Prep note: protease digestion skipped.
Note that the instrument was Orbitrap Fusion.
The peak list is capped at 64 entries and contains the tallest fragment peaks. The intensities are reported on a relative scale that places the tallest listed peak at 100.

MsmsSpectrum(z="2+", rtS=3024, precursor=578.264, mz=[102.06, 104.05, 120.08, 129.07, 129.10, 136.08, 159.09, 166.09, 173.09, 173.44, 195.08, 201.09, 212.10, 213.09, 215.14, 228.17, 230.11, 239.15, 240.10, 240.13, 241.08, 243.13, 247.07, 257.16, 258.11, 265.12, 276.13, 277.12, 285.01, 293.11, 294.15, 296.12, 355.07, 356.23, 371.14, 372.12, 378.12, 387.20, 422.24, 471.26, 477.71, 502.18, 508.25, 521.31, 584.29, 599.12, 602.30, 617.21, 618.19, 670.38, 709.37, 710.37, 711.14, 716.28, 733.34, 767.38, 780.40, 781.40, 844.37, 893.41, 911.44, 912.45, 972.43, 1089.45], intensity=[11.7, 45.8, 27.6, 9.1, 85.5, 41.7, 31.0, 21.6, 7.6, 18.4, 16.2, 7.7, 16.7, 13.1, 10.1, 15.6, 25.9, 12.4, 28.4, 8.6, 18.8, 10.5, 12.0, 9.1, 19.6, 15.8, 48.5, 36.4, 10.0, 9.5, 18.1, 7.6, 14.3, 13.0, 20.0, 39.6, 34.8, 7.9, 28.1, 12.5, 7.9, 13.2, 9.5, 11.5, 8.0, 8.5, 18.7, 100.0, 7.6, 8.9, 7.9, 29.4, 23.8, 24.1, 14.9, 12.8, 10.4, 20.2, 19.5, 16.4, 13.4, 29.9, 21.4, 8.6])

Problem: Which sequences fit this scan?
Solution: QEMMDVKQF - near certain, 99%

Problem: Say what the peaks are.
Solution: 617.21: b5-H2O | 276.13: y2-H2O | 104.05: Imm-M | 372.12: b3-NH3 | 277.12: y2-NH3 | 378.12: MMD internal | 240.10: b2-H2O | 422.24: y3 | 120.08: Imm-F | 230.11: a2 | 716.28: b6-H2O | 166.09: y1 | 972.43: b8-H2O | 371.14: b3-H2O | 258.11: b2 | 844.37: b7-H2O | 241.08: b2-NH3 | 294.15: y2 | 228.17: VK internal | 502.18: b4-H2O | 356.23: VKQ internal | 767.38: y6 | 471.26: DVKQ internal | 247.07: MD internal | 102.06: Imm-E | 521.31: y4 | 257.16: KQ internal | 618.19: b5-NH3

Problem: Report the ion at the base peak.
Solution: That peak, m/z 617.21, is b5-H2O: the first 5 residues (QEMMD), charge 1+ after loss of water.

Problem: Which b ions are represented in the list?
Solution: b2.

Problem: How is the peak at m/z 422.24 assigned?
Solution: m/z: 422.24 | Ion: y3 | Description: the last 3 residues (KQF), charge 1+